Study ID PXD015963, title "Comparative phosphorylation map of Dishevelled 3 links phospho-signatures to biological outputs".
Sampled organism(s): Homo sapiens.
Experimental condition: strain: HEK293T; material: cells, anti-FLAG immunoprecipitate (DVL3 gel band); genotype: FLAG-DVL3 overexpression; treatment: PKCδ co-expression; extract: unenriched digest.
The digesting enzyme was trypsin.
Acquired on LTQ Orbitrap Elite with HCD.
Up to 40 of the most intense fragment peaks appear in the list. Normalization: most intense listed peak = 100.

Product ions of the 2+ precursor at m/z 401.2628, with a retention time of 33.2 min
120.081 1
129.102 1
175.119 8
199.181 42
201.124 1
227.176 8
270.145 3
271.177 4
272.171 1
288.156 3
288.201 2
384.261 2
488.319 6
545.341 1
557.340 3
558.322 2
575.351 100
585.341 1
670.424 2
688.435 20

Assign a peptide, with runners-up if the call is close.
LISSLLR
Match confidence: firm

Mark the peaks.
  175.119 y1
  288.201 y2
  488.319 y4
  575.351 y5
  688.435 y6
  227.176 b2
  271.177 y2-NH3
  384.261 y3-NH3
  557.340 y5-H2O
  558.322 y5-NH3
  670.424 y6-H2O
  199.181 a2
  201.124 int IS
  270.145 int ISS-H2O
  288.156 int ISS

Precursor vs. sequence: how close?
From the calculated m/z, 401.2633, an error of -1.2 ppm follows.

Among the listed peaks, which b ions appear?
b2.

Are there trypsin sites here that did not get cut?
Count: 0.